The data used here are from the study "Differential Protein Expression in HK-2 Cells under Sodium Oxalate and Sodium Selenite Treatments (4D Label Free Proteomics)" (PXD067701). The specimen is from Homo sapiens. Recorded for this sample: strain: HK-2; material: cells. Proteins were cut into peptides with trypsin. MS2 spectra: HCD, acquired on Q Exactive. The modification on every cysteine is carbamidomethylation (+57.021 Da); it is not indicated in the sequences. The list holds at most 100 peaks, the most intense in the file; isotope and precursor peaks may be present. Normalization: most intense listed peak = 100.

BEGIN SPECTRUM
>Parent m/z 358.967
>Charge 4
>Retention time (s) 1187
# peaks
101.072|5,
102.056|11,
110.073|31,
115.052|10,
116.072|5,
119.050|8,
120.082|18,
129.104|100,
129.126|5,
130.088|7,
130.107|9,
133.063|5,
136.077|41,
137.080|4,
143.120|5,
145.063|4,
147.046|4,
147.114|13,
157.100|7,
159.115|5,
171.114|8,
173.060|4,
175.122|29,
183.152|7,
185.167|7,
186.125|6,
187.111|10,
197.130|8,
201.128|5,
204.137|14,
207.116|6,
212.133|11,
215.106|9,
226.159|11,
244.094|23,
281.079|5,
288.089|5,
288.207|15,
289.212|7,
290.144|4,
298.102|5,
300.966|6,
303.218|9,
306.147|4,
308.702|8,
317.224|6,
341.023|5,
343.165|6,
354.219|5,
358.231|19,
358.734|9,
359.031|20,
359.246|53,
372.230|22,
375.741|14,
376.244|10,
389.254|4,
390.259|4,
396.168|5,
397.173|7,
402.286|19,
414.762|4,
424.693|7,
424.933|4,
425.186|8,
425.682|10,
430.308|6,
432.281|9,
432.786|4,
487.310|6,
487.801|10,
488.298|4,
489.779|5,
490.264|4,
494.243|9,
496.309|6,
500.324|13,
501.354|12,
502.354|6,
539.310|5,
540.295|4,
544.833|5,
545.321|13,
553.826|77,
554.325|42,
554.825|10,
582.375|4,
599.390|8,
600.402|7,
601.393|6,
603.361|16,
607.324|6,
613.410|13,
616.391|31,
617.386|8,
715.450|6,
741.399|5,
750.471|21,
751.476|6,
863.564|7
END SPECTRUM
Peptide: LGGVDQIHIKPGAK
Confidence in the match: 0.98
Elemental formula: C64H109N19O18
Matched intensity: 41%
Backbone bonds with an ion: 10 of 13
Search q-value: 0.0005
From protein: rRNA 2'-O-methyltransferase fibrillarin (FBL, P22087)
Residues: 149-162
Species: Homo sapiens
Specificity: one end was not made by the enzyme
Fragment annotation:
ion	m/z
imm. Q	101.072
imm. H	110.073
y(1)-H2O	129.104
y(1)-NH3	130.088
y(1)-H2O iso1	130.107
a(2)	143.120
y(1)	147.114
b(2)	171.114
y(2)-NH3	201.128
internal VDQ	343.165
y(4)-H2O	354.219
y(4)	372.230
y(7) 2+	375.741
y(7) 2+ iso1	376.244
y(8) 2+	432.281
y(8) 2+ iso1	432.786
y(9)-NH3 2+	487.801
internal DQIH	494.243
y(9) 2+	496.309
y(5)	500.324
y(10) 2+	553.826
y(10) 2+ iso1	554.325
y(10) 2+ iso2	554.825
y(11) 2+	603.361
y(6)	613.410
y(7)	750.471
y(7) iso1	751.476